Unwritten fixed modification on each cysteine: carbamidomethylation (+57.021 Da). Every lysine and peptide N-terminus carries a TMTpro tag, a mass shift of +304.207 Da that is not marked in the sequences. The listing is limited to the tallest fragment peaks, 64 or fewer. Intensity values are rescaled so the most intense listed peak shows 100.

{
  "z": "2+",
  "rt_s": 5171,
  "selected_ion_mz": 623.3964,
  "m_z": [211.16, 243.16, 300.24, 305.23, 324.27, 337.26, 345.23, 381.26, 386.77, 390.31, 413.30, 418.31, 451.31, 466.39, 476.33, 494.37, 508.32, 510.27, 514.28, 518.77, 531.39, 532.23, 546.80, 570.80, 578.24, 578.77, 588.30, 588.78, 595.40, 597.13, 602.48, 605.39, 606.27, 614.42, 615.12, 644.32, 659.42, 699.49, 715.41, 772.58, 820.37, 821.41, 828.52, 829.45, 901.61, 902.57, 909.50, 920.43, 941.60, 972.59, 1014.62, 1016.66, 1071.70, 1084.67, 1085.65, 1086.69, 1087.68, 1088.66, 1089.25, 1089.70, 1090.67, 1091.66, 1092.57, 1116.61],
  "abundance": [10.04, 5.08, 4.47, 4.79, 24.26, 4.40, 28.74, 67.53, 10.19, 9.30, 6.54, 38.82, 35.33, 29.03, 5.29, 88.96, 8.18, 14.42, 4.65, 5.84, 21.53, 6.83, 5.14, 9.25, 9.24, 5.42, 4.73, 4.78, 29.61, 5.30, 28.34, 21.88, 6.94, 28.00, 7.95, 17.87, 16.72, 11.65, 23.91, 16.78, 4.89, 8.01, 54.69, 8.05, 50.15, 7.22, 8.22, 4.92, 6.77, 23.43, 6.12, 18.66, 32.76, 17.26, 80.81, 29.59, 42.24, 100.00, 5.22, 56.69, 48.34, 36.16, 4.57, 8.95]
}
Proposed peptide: LLAGLEAVR
Assignment confidence: 0.99
Alternatives: none close
Modifications: only the fixed ones
Elemental formula: C50[13C]7H101N13[15N]2O15
Mass error: +0.4 ppm
Bonds covered: 8 of 8
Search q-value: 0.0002
From protein: ABC transporter ATP-binding protein (KY5_1757c, A0A291Q5L1)
Measured neutral mass: 1244.778 Da
Interpreted peaks:
  345.23 y3+
  644.32 y6+
  715.41 y7+
  828.52 y8+
  418.31 b1+
  531.39 b2+
  602.48 b3+
  659.42 b4+
  772.58 b5+
  901.61 b6+
  972.59 b7+
  1071.70 b8+
  390.31 a1+
  614.42 precursor-H2O++
  532.23 b2+ isotope
  829.45 y8+ isotope
  902.57 b6+ isotope

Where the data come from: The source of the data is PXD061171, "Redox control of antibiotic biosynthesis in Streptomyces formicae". Biological source: Streptomyces formicae. Proteolytic enzyme: trypsin. Instrument used: Orbitrap Eclipse. Fragmentation used: CID. MS2 resolution: low (0.5 m/z tolerance).